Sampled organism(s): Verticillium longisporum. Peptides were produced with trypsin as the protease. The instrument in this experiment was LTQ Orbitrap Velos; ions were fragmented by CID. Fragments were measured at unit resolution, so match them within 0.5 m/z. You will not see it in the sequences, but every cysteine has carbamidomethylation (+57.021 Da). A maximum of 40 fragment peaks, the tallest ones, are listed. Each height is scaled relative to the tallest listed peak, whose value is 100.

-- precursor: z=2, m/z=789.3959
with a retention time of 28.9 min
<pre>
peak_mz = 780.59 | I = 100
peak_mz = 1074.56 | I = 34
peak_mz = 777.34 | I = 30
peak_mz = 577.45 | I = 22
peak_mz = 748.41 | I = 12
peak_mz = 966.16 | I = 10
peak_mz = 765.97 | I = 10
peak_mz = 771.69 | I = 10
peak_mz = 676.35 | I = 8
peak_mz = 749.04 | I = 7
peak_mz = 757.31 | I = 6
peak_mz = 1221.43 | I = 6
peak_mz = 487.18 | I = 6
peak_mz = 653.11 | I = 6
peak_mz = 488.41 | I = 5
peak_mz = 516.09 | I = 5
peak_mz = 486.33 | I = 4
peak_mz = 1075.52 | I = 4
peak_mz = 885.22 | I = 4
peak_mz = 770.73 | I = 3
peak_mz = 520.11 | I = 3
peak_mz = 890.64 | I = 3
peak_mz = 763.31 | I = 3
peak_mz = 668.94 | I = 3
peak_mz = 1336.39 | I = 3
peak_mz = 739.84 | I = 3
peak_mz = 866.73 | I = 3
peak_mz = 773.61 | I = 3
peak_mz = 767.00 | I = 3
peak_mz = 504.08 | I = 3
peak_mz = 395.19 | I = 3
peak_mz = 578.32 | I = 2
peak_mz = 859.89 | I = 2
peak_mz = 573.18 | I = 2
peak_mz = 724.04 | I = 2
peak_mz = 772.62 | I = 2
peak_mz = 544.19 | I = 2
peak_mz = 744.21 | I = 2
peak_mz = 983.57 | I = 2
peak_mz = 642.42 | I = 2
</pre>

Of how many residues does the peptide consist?
Peptide length = 15 residues.

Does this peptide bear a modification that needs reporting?
Yes, it bears oxidation on M4.

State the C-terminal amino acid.
K, that is, lysine.

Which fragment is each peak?
y5 at 520.11, y6 +G at 577.45, y7 +V at 676.35, y8 +T at 777.34, y9 +I at 890.64, y11 +PS at 1074.56, y12 +M(ox) at 1221.43, y13++ +D at 668.94, b4 at 504.08, b4-H2O at 486.33, b4-NH3 at 487.18, b8-NH3 at 885.22, b9-H2O at 983.57, a5 at 573.18, parent-H2O++ at 780.59, y6 13C at 578.32, y11 13C at 1075.52

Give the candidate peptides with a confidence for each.
QIDM(ox)PSITVGSQTGK
Probability: 99%

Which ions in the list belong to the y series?
y5, y6, y7, y8, y9, y11, y12 and y13.